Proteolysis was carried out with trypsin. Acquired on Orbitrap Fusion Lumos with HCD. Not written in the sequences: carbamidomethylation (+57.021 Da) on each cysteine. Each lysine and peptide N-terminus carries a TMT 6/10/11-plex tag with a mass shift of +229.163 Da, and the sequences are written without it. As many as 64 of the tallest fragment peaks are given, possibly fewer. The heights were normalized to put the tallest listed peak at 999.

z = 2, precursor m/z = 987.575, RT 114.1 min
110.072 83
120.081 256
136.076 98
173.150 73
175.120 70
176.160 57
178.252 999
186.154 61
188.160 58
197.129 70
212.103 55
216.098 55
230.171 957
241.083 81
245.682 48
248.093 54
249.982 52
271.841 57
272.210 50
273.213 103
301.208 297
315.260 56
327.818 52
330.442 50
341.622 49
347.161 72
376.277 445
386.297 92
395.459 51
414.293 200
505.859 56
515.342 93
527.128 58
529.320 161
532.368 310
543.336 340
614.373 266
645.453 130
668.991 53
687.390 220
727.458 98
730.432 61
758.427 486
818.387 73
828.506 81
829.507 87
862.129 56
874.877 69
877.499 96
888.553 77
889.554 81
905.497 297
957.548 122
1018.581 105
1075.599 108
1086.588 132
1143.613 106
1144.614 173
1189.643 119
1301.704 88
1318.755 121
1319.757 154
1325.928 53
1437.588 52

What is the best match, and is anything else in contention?
1. AIEALTEEGWLGVK (0.99)

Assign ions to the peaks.
230.171 is whole tag | 273.213 is a1+ | 301.208 is b1+ | 376.277 is y1+ | 386.297 is a2+ | 414.293 is b2+ | 515.342 is a3+ | 532.368 is y3+ | 543.336 is b3+ | 614.373 is b4+ | 645.453 is y4+ | 727.458 is b5+ | 828.506 is b6+ | 888.553 is y6+ | 889.554 is y6+ M+1 | 957.548 is b7+ | 1086.588 is b8+ | 1143.613 is b9+